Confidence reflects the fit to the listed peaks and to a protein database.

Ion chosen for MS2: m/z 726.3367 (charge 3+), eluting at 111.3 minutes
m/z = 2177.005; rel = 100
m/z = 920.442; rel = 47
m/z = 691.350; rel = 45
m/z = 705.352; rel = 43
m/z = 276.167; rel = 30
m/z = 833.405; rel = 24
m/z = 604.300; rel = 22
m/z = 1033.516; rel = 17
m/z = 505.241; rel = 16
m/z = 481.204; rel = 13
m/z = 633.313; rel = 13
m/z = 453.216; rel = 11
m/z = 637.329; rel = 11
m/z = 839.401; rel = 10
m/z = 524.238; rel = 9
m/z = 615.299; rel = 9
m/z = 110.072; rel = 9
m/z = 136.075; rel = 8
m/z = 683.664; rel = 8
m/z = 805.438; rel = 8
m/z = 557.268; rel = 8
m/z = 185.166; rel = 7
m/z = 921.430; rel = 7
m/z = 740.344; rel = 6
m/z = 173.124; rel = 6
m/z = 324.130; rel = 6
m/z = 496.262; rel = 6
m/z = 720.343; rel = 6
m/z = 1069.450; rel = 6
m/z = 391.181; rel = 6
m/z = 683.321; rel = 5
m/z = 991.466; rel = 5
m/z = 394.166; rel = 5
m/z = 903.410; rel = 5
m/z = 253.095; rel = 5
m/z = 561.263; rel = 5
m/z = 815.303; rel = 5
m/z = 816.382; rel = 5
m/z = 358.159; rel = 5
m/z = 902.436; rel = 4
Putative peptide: SLHDALC(gsh)VLSQTVNDTR (weak, 60%)
Observed mass: 2175.988 Da
Ions assigned: 110.072 is immonium H | 253.095 is internal-HD | 276.167 is y2 | 324.130 is internal-HDA | 453.216 is b4 | 505.241 is y4 | 524.238 is b5 | 604.300 is y5 | 637.329 is b6 | 705.352 is y6 | 720.343 is precursor-H2O^3+ | 816.382 is y7-NH3 | 833.405 is y7 | 902.436 is y8-H2O | 903.410 is y8-NH3 | 920.442 is y8 | 1033.516 is y9 | 2177.005 is precursor

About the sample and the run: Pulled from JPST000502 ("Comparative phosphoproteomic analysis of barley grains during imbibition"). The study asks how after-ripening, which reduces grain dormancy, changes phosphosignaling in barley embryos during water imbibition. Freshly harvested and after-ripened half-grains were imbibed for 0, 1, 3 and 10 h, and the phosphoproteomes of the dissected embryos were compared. Experimental condition: organism: Hordeum vulgare; strain: Golden Promise; material: embryo; extract: phosphopeptide enrichment (HAMMOC, titania). Protease for the digest: trypsin. Spectra were acquired on TripleTOF 5600.